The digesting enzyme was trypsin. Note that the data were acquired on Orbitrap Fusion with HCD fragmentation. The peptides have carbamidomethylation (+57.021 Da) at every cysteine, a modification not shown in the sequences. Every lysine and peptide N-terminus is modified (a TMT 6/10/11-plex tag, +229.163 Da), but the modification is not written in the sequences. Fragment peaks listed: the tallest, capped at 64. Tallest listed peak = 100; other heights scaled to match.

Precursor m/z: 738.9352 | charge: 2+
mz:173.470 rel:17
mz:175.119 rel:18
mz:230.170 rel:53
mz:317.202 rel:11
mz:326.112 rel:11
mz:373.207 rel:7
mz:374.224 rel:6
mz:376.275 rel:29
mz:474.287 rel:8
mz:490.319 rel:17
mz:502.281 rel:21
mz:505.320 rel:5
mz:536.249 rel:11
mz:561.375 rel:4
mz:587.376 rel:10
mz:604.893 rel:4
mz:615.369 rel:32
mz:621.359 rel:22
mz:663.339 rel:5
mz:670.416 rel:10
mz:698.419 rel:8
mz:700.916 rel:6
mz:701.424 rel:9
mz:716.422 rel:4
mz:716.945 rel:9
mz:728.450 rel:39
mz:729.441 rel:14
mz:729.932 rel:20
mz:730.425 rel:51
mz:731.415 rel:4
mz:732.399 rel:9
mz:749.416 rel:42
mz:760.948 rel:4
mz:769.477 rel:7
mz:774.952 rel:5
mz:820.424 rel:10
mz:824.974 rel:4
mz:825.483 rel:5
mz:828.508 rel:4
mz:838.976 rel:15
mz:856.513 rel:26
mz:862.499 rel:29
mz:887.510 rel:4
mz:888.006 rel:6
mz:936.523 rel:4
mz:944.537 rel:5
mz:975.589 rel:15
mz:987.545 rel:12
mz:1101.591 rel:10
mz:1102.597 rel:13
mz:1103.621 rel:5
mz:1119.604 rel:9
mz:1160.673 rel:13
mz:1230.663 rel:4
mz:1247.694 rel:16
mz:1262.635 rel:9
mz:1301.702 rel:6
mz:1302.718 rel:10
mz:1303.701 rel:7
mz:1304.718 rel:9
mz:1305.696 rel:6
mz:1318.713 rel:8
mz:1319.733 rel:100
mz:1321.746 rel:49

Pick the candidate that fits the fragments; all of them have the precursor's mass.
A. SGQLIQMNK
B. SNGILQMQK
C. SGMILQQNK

Choice A (SGQLIQMNK). Matched b and y ions stand at 15 for A, 4 for B and 7 for C.

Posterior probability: 99%
Ions assigned:
230.170,intact tag
730.425,parent-NH3++
749.416,y4+
728.450,b5+
615.369,b4+
376.275,y1+
862.499,y5+
856.513,b6+
621.359,y3+
502.281,b3+
729.932,parent-H2O++
490.319,y2+
975.589,y6+
1160.673,y8+
1102.597,b8+ isotope
987.545,b7+
317.202,b1+
1101.591,b8+
732.399,y4-NH3+
474.287,a3+
374.224,b2+